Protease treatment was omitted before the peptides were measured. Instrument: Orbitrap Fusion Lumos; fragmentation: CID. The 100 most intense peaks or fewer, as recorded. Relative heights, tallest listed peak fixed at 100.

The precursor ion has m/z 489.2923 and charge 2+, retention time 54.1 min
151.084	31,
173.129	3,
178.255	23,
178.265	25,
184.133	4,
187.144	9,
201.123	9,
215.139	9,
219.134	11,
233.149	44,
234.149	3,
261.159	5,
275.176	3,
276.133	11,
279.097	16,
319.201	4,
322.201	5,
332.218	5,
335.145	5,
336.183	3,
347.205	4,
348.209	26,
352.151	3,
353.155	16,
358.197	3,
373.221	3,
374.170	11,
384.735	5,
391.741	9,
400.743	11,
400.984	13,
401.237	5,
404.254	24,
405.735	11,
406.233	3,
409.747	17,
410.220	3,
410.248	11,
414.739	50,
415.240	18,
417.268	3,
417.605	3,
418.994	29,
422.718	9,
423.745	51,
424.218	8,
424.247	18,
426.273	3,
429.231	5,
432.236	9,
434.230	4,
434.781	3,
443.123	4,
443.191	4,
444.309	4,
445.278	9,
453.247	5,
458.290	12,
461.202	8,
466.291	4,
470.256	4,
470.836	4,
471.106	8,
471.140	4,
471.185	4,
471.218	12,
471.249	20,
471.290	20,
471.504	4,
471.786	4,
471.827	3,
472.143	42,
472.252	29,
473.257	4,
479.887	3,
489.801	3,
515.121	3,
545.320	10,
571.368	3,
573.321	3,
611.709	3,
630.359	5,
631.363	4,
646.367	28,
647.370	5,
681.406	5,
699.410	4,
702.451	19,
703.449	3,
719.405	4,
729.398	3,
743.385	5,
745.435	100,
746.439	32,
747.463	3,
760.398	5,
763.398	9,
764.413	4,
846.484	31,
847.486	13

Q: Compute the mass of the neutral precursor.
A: 976.570 Da, found by subtracting 1.00728 from the m/z and multiplying the difference by 2.

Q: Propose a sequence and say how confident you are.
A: FQRLTVTI
Confidence in the match: near certain, 99%

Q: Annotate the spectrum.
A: b6 = 745.435; b7²⁺ = 423.745; b7-H2O²⁺ = 414.739; y2 = 233.149; b6 iso1 = 746.439; b7 = 846.484; b5 = 646.367; y6 = 702.451; b7-H2O²⁺ iso1 = 415.240; b7²⁺ iso1 = 424.247; b7 iso1 = 847.486; b2 = 276.133; b4 = 545.320; y2-H2O = 215.139; b3 = 432.236; y3 = 332.218; b5 iso1 = 647.370; y6 iso1 = 703.449; b6²⁺ = 373.221

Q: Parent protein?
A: Phospholipid-transporting ATPase ABCA3 (ABCA3, Q99758), residues 235 to 242.

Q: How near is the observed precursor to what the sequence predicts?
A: Error -0.5 ppm vs. calculated m/z 489.2926.

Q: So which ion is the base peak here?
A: That peak, m/z 745.435, is b6: the first 6 residues (FQRLTV), charge 1+.

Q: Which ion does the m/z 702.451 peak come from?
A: m/z 702.451 is assigned as y6, that is, the last 6 residues (RLTVTI), charge 1+.